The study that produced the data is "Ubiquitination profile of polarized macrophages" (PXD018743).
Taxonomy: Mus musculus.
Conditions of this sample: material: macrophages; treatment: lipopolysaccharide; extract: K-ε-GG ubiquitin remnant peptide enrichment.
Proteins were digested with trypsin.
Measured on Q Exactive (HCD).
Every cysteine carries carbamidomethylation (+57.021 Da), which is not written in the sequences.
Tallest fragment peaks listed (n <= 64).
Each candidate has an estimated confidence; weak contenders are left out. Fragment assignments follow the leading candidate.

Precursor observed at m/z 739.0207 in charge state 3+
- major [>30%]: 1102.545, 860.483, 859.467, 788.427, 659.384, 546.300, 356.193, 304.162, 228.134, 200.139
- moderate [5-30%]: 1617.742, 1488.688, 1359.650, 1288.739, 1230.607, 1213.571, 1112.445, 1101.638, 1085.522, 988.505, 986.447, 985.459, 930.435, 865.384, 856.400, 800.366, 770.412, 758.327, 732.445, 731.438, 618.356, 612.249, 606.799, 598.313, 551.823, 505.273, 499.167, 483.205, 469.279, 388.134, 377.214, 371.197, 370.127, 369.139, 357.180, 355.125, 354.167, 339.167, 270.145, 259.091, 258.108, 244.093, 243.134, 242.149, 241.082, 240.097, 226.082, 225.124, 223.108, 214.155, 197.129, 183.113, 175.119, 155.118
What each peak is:
175.119,y(1)
304.162,y(2)
546.300,y(3)
659.384,y(4)
788.427,y(5)
859.467,y(6)
988.505,y(7)
1102.545,y(8)
1230.607,y(9)
1359.650,y(10)
1488.688,y(11)
1617.742,y(12)
930.435,y(14)++
228.134,b(2)
356.193,b(3)
469.279,b(4)
598.313,b(5)
856.400,b(7)
770.412,y(5)-H2O
1085.522,y(8)-NH3
1213.571,y(9)-NH3
606.799,y(9)-H2O++
800.366,y(12)-H2O++
865.384,y(13)-NH3++
339.167,b(3)-NH3
200.139,a(2)
214.155,internal LQ-CO
225.124,internal LE-H2O
226.082,internal NE-H2O
240.097,internal EQ-H2O
241.082,internal EE-H2O
242.149,internal LQ
243.134,internal LE
244.093,internal NE
258.108,internal EQ
259.091,internal EE
370.127,internal EEE-H2O
388.134,internal EEE
What it could be:
  NLQLEEEEQNEAELK[GG]ER - very high
Formula: C90H147N27O38
Theoretical neutral mass: 2214.0400 Da
Share of listed intensity explained: 76%
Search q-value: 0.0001
Protein match: NEDD8 ultimate buster 1 (Nub1, P54729)
Organism: Mus musculus
Order not shown by the fragments: N1-L2